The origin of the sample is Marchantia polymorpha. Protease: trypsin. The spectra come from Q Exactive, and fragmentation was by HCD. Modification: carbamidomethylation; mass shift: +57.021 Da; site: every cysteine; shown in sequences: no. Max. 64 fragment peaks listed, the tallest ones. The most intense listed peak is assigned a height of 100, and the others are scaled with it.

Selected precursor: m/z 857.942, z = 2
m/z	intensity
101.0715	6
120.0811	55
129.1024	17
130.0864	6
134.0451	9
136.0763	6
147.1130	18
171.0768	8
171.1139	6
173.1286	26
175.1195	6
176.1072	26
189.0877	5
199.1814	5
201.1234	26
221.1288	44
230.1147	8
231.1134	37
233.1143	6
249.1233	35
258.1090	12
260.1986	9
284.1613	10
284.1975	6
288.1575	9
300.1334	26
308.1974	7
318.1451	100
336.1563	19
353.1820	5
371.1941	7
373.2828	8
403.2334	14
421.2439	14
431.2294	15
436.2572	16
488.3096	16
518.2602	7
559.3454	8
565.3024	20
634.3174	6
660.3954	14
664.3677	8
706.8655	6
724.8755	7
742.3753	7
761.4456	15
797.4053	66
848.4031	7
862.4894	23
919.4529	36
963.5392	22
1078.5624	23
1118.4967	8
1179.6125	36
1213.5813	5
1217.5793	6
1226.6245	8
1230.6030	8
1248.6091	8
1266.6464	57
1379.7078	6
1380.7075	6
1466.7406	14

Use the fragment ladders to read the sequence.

The precursor's neutral mass is 1713.869 Da, given m/z 857.942 and charge 2+.

y series, C-terminal end first, starting from the mass of water plus a proton (19.018):
y1 147.1130: +128.0952 = K
y2 260.1986: +113.0856 = L/I
y3 373.2828: +113.0842 = L/I
y4 488.3096: +115.0268 = D
y5 559.3454: +71.0358 = A
y6 660.3954: +101.0500 = T
y7 761.4456: +101.0502 = T
y8 862.4894: +101.0438 = T
y9 963.5392: +101.0498 = T
y10 1078.5624: +115.0232 = D
y11 1179.6125: +101.0501 = T
y12 1266.6464: +87.0339 = S
Step from the last y ion to MH+: 448.23 = a gap that this step does not resolve

b series, N-terminal residue first, counted from a proton (1.007):
b2 249.1233: +248.1160 = perhaps F + T (order unknown)
b3 336.1563: +87.0330 = S

From b 336.1563, y 1266.6464 and the neutral mass: 113.08 = L/I

The steps fix [248.1160 Da]SLSTDTTTTADLLK, where a mass stands for residues that they leave open. Any L could be I.

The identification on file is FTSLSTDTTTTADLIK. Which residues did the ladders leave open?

- FT: calculated 248.116, observed 248.1160
Its calculated mass is 1713.867 Da, and the precursor gives 1713.869.

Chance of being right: 0.99
Matched peaks: 120.08 [imm. F], 129.10 [y1-H2O], 130.09 [y1-NH3], 147.11 [y1], 171.08 [internal-TS-H2O], 173.13 [internal-SL-CO], 189.09 [internal-TS], 201.12 [internal-SL], 221.13 [a2], 231.11 [b2-H2O], 249.12 [b2], 260.20 [y2], 288.16 [internal-SLS], 318.15 [b3-H2O], 336.16 [b3], 373.28 [y3], 431.23 [b4-H2O], 488.31 [y4], 518.26 [b5-H2O], 559.35 [y5], 660.40 [y6], 724.88 [y14-H2O 2+], 761.45 [y7], 862.49 [y8], 963.54 [y9], 1078.56 [y10], 1179.61 [y11], 1266.65 [y12]